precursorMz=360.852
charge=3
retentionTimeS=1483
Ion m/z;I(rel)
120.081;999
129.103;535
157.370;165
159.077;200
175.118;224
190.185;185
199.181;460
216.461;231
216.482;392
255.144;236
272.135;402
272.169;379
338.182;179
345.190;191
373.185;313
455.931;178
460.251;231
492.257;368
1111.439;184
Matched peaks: 175.118 -> y1 | 272.169 -> y2 | 460.251 -> y4 | 272.135 -> b2 | 373.185 -> b3 | 255.144 -> y2-NH3 | 345.190 -> a3 | 120.081 -> F immonium
Putative peptide: RDTFTTSPR (0.99)
Modified residues: none; Elemental formula: C45H73N15O16; Intensity explained: 49%; Bond coverage: 5 of 8; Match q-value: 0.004; Measured neutral mass: 1079.534 Da; Termini: one end was not made by the enzyme

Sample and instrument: Sample conditions: material: conidial surface peptides (trypsin shaving); medium: potato dextrose agar. Proteins were subjected to digestion with trypsin. Analysis was carried out on Q Exactive HF.